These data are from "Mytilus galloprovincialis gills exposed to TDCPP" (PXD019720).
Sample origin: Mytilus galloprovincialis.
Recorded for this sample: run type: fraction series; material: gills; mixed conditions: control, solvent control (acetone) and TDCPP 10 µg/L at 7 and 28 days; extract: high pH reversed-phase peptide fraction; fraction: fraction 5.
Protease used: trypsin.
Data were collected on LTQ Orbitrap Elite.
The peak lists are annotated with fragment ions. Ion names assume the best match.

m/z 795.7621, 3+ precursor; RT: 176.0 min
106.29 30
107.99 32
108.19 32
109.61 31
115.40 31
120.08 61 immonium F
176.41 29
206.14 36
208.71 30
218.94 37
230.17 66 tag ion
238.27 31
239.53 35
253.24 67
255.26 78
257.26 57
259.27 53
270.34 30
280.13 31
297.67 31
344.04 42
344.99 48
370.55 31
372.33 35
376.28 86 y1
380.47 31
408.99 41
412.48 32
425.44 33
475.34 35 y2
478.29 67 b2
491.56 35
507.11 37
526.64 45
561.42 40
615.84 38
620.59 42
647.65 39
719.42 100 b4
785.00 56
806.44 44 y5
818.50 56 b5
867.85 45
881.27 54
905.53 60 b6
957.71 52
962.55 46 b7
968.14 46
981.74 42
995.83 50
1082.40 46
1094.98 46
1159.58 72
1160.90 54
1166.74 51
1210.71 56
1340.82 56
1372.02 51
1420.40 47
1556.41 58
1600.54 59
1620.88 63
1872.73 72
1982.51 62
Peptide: [+229.1629]-FTIQVSGFNELNSDEVK[+229.1629]
Chance of being right: 0.98
Modifications: a TMT 6/10/11-plex tag on the N-terminus and a TMT 6/10/11-plex tag on K17
Precursor error: +0.6 ppm
Share of listed intensity explained: 20%
Bonds covered: 8 of 16
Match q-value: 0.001
Order taken from the database: F1-T2, I3-Q4, F8-N12, S13-E15